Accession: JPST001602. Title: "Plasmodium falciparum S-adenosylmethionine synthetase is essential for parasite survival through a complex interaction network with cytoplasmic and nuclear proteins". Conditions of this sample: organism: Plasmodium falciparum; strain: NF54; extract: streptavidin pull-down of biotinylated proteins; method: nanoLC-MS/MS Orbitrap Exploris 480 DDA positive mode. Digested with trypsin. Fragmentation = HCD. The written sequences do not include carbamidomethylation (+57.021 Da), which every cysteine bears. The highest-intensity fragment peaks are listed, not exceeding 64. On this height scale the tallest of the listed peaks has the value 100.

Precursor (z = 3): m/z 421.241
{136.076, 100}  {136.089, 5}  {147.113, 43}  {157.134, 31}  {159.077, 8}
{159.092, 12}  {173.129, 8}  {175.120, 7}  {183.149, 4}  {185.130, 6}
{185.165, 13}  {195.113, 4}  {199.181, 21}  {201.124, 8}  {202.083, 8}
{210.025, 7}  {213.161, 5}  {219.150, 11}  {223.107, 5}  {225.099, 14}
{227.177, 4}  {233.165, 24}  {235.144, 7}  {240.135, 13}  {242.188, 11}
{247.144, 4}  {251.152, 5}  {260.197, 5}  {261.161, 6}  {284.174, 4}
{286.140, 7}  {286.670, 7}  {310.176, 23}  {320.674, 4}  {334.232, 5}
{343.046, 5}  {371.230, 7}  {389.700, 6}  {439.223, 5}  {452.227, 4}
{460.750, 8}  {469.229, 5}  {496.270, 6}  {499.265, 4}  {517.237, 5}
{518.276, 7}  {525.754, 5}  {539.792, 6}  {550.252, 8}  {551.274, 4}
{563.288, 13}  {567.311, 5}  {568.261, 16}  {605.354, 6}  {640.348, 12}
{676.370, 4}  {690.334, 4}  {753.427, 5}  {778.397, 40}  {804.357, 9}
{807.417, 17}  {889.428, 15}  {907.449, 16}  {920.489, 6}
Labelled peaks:
136.076,imm. Y
147.113,y1
199.181,a2
227.177,b2
242.188,int IK
310.176,y2
371.230,int IKE
389.700,y6++
439.223,y3
469.229,int EPLE
518.276,y8++
550.252,y4-H2O
568.261,y4
778.397,y6
889.428,y7-H2O
907.449,y7
Ranked matches:
1. IIKEPLEEYK | 99%
Modified residues: none | Molecular formula: C59H96N12O18 | Explained intensity: 47% | Cleavages seen: 7 of 9 | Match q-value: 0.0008 | Measured neutral mass: 1260.701 Da | Order not fixed by the main ion series: P5-L6